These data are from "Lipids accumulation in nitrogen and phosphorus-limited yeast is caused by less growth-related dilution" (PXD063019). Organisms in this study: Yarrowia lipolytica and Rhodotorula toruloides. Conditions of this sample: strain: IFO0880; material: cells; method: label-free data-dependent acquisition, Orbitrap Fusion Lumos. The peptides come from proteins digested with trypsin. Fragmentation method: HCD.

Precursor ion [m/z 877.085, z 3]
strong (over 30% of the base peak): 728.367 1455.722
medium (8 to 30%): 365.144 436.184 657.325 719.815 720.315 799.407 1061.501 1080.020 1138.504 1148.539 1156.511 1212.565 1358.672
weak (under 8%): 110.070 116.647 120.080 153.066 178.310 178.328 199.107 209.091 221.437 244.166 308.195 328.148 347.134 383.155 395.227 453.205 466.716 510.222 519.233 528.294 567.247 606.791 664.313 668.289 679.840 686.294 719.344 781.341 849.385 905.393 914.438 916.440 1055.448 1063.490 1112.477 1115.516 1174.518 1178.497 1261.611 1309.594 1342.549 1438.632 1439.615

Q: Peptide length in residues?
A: 25 amino acid residues.

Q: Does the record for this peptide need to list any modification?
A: No.

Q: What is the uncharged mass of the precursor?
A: 2628.233 Da, from (m/z − 1.00728) × 3.

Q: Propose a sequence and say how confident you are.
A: QPSSAPETSTSTPPLSFDAAEFHPK [very strong]

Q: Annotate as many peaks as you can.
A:
immonium H	110.070
immonium F	120.080
int TP	199.107
b2-NH3	209.091
y2	244.166
int PPL	308.195
int PET	328.148
b4-NH3	383.155
int PPLS	395.227
b5-H2O	453.205
y4	528.294
y5	657.325
y12^2	679.840
y6	728.367
b8-NH3	781.341
y7	799.407
y8	914.438
y17^2	916.440
b11-H2O	1055.448
y9	1061.501
y20^2	1080.020
y21^2	1115.516
y10	1148.539
b12-H2O	1156.511
b12	1174.518
y11	1261.611
y12	1358.672
y13	1455.722